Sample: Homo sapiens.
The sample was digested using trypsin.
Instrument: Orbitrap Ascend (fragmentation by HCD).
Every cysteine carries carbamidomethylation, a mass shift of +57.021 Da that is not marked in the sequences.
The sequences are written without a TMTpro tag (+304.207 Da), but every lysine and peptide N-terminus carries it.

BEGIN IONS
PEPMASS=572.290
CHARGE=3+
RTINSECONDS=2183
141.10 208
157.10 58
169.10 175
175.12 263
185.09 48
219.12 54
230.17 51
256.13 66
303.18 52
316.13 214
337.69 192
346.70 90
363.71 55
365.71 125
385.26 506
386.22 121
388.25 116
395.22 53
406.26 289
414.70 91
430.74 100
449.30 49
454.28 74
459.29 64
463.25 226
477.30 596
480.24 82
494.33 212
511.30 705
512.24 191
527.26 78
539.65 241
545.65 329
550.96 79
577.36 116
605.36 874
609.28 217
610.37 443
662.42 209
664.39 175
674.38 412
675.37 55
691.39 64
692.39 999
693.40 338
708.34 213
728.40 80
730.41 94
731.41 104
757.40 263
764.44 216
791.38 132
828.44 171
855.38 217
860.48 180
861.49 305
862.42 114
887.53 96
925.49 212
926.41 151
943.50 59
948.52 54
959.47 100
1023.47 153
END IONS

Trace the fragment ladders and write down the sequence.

The precursor has m/z 572.290 and charge 3+, which gives a neutral mass of 1713.848 Da.

y series read C-terminus first; origin at water plus a proton (19.018):
y1 175.12: +156.10 = R
y3 385.26: +210.14 = a gap consistent with L/I + P
y(n) 609.28: +224.02 = a stretch of undetermined residues
y(n) 708.34: +99.06 = V
y(n) 855.38: +147.04 = M(+15.99)
y(n) 926.41: +71.03 = A
y(n) 1023.47: +97.06 = P
Remainder from the last y ion to MH+: 691.39 = a stretch of undetermined residues

b series read N-terminus first; origin at a proton (1.007):
b1 406.26: +405.25 = T with the terminal +304.21
b2 477.30: +71.04 = A
b3 605.36: +128.06 = Q
b4 692.39: +87.03 = S
b6 860.48: +168.09 = a gap consistent with A + P

Combined: TAQSPAM(+15.99)V<224.02><210.14>R. These steps give only the mass of each gap.

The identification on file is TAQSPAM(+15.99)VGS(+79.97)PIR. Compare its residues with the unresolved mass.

GS(+79.97) accounts for the 224.02 gap (calc. 224.020).
PI accounts for the 210.14 gap (calc. 210.137).
The whole peptide comes to 1713.845 Da, against 1713.848 measured.

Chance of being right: 0.99
Ions assigned: 141.10 internal-PA-CO; 157.10 internal-VG; 169.10 internal-PA; 175.12 y1; 185.09 internal-SP; 256.13 internal-SPA; 316.13 internal-PAM(+15.99); 385.26 y3; 406.26 b1; 449.30 a2; 454.28 y4-H3PO4; 459.29 b2-H2O; 463.25 y9-H3PO4^2; 477.30 b2; 480.24 y9-CH4SO^2; 511.30 y5-H3PO4; 512.24 y9^2; 550.96 p-CH4SO^3; 577.36 a3; 605.36 b3; 609.28 y5; 610.37 y6-H3PO4; 664.39 a4; 674.38 b4-H2O; 675.37 b4-NH3; 692.39 b4; 708.34 y6; 757.40 y7-H3PO4; 791.38 y7-CH4SO; 828.44 y8-H3PO4; 855.38 y7; 860.48 b6; 862.42 y8-CH4SO; 925.49 y9-H3PO4; 926.41 y8; 959.47 y9-CH4SO; 1023.47 y9